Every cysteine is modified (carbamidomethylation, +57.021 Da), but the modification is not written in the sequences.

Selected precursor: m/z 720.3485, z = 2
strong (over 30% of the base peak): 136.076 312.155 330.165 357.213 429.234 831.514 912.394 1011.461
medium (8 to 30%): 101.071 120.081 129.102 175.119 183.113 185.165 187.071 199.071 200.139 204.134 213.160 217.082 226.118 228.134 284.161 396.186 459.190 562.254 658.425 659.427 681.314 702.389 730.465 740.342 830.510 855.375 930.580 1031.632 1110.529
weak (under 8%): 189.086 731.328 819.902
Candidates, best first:
  DTLVVGDDT(+27.99)FTTK [30%]
  DTLVVGDDTFT(+27.99)TK [30%]
  DTLVVGDDTFTT(+27.99)K [30%]
These differ only in where the modification sits.
Marked peaks under the best match: 120.081 (Imm-F), 129.102 (y1-H2O), 185.165 (internal LV-CO), 189.086 (a2), 199.071 (b2-H2O), 213.160 (internal LV), 217.082 (b2), 312.155 (b3-H2O), 330.165 (b3), 429.234 (b4), 740.342 (y6), 855.375 (y7), 912.394 (y8), 1011.461 (y9), 1110.529 (y10)

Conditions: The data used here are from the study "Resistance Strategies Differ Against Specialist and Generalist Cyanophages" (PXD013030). Conditions of this sample: organism: Synechococcus; treatment: cyanophage infection. The proteins had been digested by trypsin. The instrument in this experiment was Q Exactive; ions were fragmented by HCD.